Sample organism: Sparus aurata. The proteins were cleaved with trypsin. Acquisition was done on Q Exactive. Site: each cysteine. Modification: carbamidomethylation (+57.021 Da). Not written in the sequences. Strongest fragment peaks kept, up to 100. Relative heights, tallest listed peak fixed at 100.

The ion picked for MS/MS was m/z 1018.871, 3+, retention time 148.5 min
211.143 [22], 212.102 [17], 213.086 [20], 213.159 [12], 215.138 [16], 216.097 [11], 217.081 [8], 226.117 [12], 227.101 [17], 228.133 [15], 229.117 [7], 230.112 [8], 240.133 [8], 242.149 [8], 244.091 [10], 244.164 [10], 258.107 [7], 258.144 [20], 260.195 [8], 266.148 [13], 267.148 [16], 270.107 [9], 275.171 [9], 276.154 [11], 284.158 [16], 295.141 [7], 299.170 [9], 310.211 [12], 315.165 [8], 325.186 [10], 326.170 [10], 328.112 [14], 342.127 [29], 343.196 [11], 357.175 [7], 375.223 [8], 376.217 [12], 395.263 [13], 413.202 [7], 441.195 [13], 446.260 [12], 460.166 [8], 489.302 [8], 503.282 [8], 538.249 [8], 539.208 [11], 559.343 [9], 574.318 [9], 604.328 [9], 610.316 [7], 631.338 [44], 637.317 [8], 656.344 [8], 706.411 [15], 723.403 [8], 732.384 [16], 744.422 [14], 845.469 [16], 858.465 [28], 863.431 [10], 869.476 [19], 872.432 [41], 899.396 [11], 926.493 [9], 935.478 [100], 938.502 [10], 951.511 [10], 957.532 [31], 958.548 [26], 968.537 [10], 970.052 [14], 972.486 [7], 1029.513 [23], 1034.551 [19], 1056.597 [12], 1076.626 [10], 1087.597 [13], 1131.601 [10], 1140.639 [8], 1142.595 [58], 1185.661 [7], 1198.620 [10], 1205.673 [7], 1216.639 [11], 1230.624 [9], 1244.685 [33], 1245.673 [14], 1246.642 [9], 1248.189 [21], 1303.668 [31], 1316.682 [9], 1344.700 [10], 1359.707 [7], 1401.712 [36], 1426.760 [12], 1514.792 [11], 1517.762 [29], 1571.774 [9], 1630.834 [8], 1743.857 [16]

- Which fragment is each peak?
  {"260.195": "y2 +LK", "375.223": "y3 +D", "503.282": "y4 +Q", "574.318": "y5 +A", "631.338": "y6 +G", "744.422": "y7 +I", "858.465": "y8 +N", "957.532": "y9 +V", "1056.597": "y10 +V", "1344.700": "y12 +CQ", "1401.712": "y13 +G", "1514.792": "y14 +I", "215.138": "b2 +TI", "343.196": "b3 +Q", "926.493": "b8", "325.186": "b3-18", "326.170": "b3-17"}

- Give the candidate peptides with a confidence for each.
  TIQENLNLALNSASAIGCQVVNIGAQDLK (98%)

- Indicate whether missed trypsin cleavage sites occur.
  None were missed.

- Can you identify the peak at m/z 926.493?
  The ion at m/z 926.493 is b8, corresponding to the first 8 residues (TIQENLNL), charge 1+.

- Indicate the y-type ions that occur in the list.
  y2, y3, y4, y5, y6, y7, y8, y9, y10, y12, y13 and y14.

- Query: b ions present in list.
  b2, b3 and b8.